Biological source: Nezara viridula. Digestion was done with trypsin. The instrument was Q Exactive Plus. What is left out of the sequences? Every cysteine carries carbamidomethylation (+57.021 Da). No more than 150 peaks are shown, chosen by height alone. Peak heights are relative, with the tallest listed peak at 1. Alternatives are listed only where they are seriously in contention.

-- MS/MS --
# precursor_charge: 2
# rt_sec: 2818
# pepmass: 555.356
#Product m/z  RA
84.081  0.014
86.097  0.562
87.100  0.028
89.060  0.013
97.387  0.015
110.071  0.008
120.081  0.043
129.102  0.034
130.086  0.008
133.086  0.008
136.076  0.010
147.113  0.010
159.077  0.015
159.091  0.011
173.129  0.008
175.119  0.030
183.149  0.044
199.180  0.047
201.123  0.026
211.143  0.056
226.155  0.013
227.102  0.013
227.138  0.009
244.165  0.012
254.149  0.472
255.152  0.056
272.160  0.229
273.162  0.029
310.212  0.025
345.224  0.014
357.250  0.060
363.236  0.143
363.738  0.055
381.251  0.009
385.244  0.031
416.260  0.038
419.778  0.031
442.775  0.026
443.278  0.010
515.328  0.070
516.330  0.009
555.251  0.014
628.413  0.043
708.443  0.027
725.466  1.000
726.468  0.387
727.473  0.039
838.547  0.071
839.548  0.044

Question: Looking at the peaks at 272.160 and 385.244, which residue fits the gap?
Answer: A residue mass of 113.084, that of leucine or isoleucine (L/I), matches the observed gap of 113.084.

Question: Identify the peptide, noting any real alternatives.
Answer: ASIIPLVAGLR, 0.99

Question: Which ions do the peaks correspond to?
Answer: 86.097 L/I immonium | 87.100 L/I immonium iso1 | 159.077 b2 | 173.129 int(SI-CO) | 175.119 y1 | 183.149 int(IP-CO) | 201.123 int(SI) | 211.143 int(IP) | 244.165 a3 | 254.149 b3-H2O | 255.152 b3-H2O iso1 | 272.160 b3 | 273.162 b3 iso1 | 310.212 int(PLV) | 345.224 y3 | 357.250 a4 | 363.236 y7++ | 363.738 y7++ iso1 | 381.251 int(PLVA) | 385.244 b4 | 416.260 y4 | 419.778 y8++ | 515.328 y5 | 516.330 y5 iso1 | 628.413 y6 | 708.443 y7-NH3 | 725.466 y7 | 726.468 y7 iso1 | 727.473 y7 iso2 | 838.547 y8 | 839.548 y8 iso1